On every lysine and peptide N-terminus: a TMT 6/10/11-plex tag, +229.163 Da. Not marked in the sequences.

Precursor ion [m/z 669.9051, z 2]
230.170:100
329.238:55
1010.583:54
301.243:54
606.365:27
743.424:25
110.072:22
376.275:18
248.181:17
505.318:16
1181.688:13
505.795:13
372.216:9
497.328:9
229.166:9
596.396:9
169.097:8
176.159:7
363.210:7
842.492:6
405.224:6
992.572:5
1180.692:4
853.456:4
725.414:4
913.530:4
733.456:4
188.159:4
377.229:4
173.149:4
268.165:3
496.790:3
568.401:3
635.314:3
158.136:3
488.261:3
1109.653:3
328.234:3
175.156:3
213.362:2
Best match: VPAVHTEK
Certainty: 99%
Not ruled out: nothing close
Mods: only the fixed ones; Elemental formula: C55[13C]8H105N13[15N]2O16; Explained intensity: 85%; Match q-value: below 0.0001; Protein: Titin (TTN, A0A5F5PKC5); Location: 9088-9095; Species: Equus caballus; Neutral mass: 1337.796 Da
Fragment annotation: 110.072 = immonium H, 169.097 = int(PA), 230.170 = whole tag, 268.165 = int(PAV), 301.243 = a1, 329.238 = b1, 363.210 = y4-18(2+), 372.216 = y4(2+), 376.275 = y1, 405.224 = int(PAVH), 496.790 = y7-18(2+), 497.328 = b3, 505.318 = y2, 505.795 = y7(2+), 568.401 = a4, 596.396 = b4, 606.365 = y3, 635.314 = int(PAVHTE), 725.414 = y4-18, 733.456 = b5, 743.424 = y4, 842.492 = y5, 913.530 = y6, 992.572 = y7-18, 1010.583 = y7

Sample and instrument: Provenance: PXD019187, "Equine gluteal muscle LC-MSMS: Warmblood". The analysed material came from Equus caballus. The protease here was trypsin. For these measurements the instrument was Q Exactive HF.